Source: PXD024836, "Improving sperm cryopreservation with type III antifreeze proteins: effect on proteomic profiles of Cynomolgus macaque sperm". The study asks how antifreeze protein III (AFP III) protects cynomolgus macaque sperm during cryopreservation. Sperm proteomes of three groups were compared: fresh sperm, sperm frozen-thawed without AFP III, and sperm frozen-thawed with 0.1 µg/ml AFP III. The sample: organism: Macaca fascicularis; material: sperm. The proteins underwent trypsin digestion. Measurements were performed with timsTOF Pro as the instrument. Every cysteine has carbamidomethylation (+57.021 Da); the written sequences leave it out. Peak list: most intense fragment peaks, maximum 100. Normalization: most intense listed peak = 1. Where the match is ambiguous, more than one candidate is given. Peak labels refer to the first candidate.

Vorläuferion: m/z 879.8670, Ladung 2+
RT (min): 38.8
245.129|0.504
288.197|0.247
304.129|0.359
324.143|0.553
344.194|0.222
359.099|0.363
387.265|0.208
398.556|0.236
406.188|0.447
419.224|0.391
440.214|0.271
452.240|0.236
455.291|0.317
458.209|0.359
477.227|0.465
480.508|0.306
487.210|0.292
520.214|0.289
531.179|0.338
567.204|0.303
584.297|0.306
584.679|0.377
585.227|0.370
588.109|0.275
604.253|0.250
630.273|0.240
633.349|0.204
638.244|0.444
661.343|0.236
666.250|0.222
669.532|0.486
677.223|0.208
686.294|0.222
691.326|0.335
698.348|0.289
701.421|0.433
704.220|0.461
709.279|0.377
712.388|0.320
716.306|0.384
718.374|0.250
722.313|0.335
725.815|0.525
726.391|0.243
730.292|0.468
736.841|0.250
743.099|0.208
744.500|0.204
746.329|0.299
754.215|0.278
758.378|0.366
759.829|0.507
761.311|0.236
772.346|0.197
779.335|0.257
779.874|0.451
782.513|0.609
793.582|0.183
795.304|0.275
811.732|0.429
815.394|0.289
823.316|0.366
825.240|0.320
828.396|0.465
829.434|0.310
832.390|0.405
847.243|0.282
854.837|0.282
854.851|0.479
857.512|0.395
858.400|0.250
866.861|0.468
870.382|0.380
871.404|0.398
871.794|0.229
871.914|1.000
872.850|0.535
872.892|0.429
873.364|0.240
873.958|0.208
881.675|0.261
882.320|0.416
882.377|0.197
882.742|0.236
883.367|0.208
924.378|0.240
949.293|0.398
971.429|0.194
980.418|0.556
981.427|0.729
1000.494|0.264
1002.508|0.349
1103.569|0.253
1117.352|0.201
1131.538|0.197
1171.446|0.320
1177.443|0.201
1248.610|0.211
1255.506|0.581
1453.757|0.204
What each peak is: y2+ +IR 288.197, y7+ 883.367, y8+ +P 980.418, y11+ +GSM 1255.506, y14++ +MVC 823.316, b2+ +IM 245.129, b3+ +V 344.194, b6-H2O+ 630.273, b7-H2O+ 761.311
Call: IMVCGSMPYDDSDIR, 0.75; other, 0.25
Precursor neutral mass: 1757.719 Da